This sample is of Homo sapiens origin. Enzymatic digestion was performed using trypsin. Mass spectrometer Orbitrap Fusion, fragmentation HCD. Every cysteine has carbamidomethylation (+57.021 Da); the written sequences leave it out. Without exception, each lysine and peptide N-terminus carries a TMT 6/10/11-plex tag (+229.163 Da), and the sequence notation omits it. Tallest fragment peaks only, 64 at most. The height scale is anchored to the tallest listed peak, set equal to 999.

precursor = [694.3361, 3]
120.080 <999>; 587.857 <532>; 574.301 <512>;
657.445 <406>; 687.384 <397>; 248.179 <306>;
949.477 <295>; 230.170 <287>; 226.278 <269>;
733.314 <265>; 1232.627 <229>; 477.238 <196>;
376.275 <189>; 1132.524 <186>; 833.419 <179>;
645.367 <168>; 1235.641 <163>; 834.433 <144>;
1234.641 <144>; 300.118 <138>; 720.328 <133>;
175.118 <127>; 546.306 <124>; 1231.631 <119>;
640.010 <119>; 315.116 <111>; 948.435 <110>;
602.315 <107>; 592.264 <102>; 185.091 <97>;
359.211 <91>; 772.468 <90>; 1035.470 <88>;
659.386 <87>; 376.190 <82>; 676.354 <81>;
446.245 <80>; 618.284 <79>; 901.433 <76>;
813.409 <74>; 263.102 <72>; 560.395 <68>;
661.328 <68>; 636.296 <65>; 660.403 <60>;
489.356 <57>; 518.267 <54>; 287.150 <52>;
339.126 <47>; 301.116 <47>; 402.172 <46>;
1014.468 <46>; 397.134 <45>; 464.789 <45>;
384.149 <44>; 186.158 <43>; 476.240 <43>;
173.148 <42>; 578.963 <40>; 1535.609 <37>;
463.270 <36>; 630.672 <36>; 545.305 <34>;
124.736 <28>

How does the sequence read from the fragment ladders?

The precursor m/z of 694.3361 at charge 3+ translates to a neutral mass of 2079.986 Da.

The y ladder begins at 19.018 (water plus a proton) and is read from the C-terminus:
y1 175.118: +156.100 = R
y3 376.190: +201.072 = maybe N + S; order not shown
y4 477.238: +101.048 = T
y5 592.264: +115.026 = D
y6 720.328: +128.064 = Q
y7 833.419: +113.091 = L/I
y8 948.435: +115.016 = D
y9 1035.470: +87.035 = S
y10 1132.524: +97.054 = P
From the final y ion to the full peptide (MH+): 948.47 = a gap, not read here

Reading from the N-terminal end, the b series starts at a proton (1.007):
b1 359.211: +358.204 = E with the terminal +229.16
b2 446.245: +87.034 = S
b3 574.301: +128.056 = Q
b4 687.384: +113.083 = L/I
b6 949.477: +262.093 = maybe D + F, or M + M; order not shown

Sequence with mass gaps: ESQL[gap 262.093]PSDLQDT[gap 201.072]R. Each L may be isoleucine.

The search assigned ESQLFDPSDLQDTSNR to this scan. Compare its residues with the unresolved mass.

The gap of 262.093 is FD, calculated 262.095.
The gap of 201.072 is SN, calculated 201.075.
Its calculated mass is 2079.991 Da, and the precursor gives 2079.986.

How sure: 99%
Labelled peaks: 120.080 [Imm-F], 175.118 [y1], 185.091 [int(PS)], 230.170 [intact tag], 263.102 [int(FD)], 300.118 [int(DPS)], 359.211 [b1], 376.190 [y3], 446.245 [b2], 477.238 [y4], 546.306 [a3], 574.301 [b3], 592.264 [y5], 659.386 [a4], 687.384 [b4], 720.328 [y6], 833.419 [y7], 948.435 [y8], 949.477 [b6], 1035.470 [y9], 1132.524 [y10]